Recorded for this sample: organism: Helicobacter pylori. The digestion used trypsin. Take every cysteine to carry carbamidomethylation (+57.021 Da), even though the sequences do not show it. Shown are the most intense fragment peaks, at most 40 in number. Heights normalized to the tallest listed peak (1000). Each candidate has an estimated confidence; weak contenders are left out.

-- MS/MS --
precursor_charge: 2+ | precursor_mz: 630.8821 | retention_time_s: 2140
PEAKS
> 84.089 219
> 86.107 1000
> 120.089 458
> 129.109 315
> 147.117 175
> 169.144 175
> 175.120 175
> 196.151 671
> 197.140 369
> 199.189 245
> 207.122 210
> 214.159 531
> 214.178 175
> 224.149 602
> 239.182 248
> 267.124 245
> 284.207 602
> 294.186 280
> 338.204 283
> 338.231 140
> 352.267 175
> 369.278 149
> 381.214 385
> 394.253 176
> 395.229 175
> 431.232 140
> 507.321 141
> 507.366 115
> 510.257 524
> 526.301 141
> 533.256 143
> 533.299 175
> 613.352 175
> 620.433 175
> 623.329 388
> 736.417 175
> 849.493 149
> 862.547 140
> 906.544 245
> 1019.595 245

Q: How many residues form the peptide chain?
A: Residues: 11.

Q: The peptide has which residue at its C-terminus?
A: Lysine (K).

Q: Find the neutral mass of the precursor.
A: Take the m/z, subtract 1.00728, multiply what remains by 2, and you get 1259.750 Da.

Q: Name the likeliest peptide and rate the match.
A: QLLGLLLESFK
ID confidence: 0.99
Alternative assignments: -

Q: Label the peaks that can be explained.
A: 214.16 (a2); 294.19 (y2); 338.20 (b3-17); 381.21 (y3); 395.23 (b4-17); 507.32 (b5-18); 510.26 (y4); 623.33 (y5); 736.42 (y6); 849.49 (y7); 862.55 (b8-18); 906.54 (y8); 1019.60 (y9)

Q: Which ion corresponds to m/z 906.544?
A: For m/z 906.544, the assignment is y8: the last 8 residues (GLLLESFK), charge 1+.